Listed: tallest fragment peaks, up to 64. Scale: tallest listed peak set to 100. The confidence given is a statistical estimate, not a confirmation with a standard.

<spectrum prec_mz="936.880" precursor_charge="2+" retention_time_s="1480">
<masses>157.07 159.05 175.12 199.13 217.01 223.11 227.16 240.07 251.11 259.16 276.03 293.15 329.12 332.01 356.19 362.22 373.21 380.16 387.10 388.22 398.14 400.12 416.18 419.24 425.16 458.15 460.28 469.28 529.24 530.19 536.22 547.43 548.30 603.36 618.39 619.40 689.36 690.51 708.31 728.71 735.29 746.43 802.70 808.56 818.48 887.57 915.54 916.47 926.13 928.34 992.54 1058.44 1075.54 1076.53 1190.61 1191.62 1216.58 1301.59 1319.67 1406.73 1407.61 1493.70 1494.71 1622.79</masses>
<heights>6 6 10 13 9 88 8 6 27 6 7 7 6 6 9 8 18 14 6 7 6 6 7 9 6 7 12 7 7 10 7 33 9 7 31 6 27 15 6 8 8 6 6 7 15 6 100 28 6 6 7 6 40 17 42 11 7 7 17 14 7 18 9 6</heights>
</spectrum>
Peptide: SYESSEDC[Carbamidomethyl]PEAASSPTR
Posterior probability: 0.99
Competing matches: none
Monoisotopic mass: 1871.7480 Da | Cleavages seen: 14 of 16 | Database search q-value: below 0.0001 | Organism: Mus musculus | Observed mass: 1871.745 Da | Order not fixed by the main ion series: S1-Y2, P15-T16
Annotated peaks: 175.12 y1 +R, 373.21 y3 +PT, 460.28 y4 +S, 547.43 y5 +S, 618.39 y6 +A, 689.36 y7 +A, 818.48 y8 +E, 915.54 y9 +P, 1075.54 y10 +C[Carbamidomethyl], 1190.61 y11 +D, 1319.67 y12 +E, 1406.73 y13 +S, 1493.70 y14 +S, 1622.79 y15 +E, 251.11 b2 +SY, 380.16 b3 +E, 259.16 y2-NH3, 356.19 y3-NH3, 1058.44 y10-NH3, 1301.59 y12-H2O, 362.22 b3-H2O, 536.22 b5-H2O, 223.11 a2, 548.30 y5+i, 619.40 y6+i, 690.51 y7+i, 916.47 y9+i, 1076.53 y10+i, 1191.62 y11+i, 1407.61 y13+i, 1494.71 y14+i

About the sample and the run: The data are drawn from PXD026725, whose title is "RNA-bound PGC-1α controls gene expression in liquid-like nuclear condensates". The biological source of the sample is Mus musculus. Digested with trypsin. Low-resolution MS/MS; allow 0.5 m/z on fragment masses.